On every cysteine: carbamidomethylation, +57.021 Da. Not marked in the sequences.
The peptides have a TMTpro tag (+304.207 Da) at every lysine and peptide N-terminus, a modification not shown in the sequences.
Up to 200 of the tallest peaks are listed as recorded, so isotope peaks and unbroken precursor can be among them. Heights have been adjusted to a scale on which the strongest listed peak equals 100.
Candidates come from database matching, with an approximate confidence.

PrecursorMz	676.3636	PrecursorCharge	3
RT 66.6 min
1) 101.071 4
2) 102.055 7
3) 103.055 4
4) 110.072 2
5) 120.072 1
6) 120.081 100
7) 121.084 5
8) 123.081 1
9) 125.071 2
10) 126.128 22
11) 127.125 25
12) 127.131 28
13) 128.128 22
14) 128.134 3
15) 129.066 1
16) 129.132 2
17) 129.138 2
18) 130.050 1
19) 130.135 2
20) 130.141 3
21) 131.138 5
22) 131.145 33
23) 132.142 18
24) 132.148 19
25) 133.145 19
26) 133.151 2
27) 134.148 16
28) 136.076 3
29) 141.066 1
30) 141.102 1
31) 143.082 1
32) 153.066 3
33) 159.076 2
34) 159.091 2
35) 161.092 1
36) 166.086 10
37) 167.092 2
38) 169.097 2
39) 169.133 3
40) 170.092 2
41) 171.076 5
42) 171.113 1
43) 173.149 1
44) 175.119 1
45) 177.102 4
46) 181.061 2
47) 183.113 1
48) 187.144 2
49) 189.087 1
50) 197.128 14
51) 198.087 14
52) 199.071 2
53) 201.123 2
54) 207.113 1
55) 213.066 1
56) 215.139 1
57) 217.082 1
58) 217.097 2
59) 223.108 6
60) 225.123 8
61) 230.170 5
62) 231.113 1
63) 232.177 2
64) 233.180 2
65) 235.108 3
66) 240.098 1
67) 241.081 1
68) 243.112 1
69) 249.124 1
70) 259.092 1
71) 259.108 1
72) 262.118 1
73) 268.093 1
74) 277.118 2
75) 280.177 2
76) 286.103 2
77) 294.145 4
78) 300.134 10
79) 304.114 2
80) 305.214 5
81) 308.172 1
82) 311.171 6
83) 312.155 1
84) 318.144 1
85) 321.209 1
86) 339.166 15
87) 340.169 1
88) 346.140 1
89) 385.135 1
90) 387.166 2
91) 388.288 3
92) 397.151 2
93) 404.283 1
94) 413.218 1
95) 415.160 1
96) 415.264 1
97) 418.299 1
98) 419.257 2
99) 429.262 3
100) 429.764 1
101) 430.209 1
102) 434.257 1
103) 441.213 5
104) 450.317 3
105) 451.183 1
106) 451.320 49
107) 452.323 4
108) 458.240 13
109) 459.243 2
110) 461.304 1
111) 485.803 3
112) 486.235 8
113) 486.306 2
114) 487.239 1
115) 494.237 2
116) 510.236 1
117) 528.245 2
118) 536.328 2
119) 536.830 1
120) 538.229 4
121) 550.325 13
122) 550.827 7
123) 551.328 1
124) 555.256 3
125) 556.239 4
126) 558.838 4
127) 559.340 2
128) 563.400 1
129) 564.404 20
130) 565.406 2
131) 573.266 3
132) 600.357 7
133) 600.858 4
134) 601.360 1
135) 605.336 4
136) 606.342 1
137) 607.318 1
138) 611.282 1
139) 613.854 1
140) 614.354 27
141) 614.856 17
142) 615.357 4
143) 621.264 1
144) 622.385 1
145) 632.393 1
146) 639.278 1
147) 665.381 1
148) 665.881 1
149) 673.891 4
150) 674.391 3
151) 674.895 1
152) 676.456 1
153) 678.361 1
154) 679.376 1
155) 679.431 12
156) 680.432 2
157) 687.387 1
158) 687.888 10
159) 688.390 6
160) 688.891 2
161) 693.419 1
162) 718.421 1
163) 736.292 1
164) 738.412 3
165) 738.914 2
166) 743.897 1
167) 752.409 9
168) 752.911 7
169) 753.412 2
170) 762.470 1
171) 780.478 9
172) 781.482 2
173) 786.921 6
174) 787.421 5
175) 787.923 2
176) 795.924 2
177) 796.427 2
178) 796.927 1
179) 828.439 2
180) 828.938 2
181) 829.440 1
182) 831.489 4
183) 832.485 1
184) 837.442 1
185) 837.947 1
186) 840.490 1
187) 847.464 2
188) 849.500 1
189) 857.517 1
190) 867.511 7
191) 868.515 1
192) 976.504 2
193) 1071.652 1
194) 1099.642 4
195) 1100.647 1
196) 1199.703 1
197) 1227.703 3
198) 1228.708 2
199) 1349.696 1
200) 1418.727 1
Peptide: VRPAELEQFESTIGF (99%)
PTMs: only the fixed ones; Molecular formula: C86[13C]7H144N20[15N]2O28; Calculated mass: 2026.0696 Da; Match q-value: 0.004; Protein match: Band 4.1-like protein 2 (EPB41L2, O43491); Species: Homo sapiens; Precursor neutral mass: 2026.069 Da; Termini: one end was not made by the enzyme; Stretches of unproven order: R2-E5, T12-I13
Fragment assignments:
* 101.071 = Q immonium
* 102.055 = E immonium
* 120.081 = F immonium
* 121.084 = F immonium isotope
* 126.128 = reporter ion
* 127.125 = reporter ion
* 127.131 = reporter ion
* 128.128 = reporter ion
* 128.134 = reporter ion
* 129.132 = reporter ion
* 129.138 = reporter ion
* 130.135 = reporter ion
* 130.141 = reporter ion
* 131.138 = reporter ion
* 131.145 = reporter ion
* 132.142 = reporter ion
* 132.148 = reporter ion
* 133.145 = reporter ion
* 133.151 = reporter ion
* 134.148 = reporter ion
* 166.086 = y1
* 223.108 = y2
* 305.214 = whole tag
* 404.283 = b1
* 429.262 = b5++
* 429.764 = b5++ isotope
* 485.803 = b6++
* 486.306 = b6++ isotope
* 550.325 = b7++
* 550.827 = b7++ isotope
* 551.328 = b7++ 2nd isotope
* 614.354 = b8++
* 614.856 = b8++ isotope
* 615.357 = b8++ 2nd isotope
* 679.376 = b9-NH3++
* 687.888 = b9++
* 688.390 = b9++ isotope
* 688.891 = b9++ 2nd isotope
* 743.897 = b10-NH3++
* 752.409 = b10++
* 752.911 = b10++ isotope
* 753.412 = b10++ 2nd isotope
* 786.921 = b11-H2O++
* 787.421 = b11-H2O++ isotope
* 787.923 = b11-H2O++ 2nd isotope
* 795.924 = b11++
* 796.427 = b11++ isotope
* 796.927 = b11++ 2nd isotope
* 837.442 = b12-H2O++
* 837.947 = b12-H2O++ isotope
* 840.490 = b5-NH3
* 857.517 = b5
* 1071.652 = a7
* 1099.642 = b7
* 1100.647 = b7 isotope
* 1199.703 = a8
* 1227.703 = b8
* 1228.708 = b8 isotope

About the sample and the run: organism=Homo sapiens. enzyme=trypsin. The fragmentation method was HCD, and the measurements were made on Q Exactive.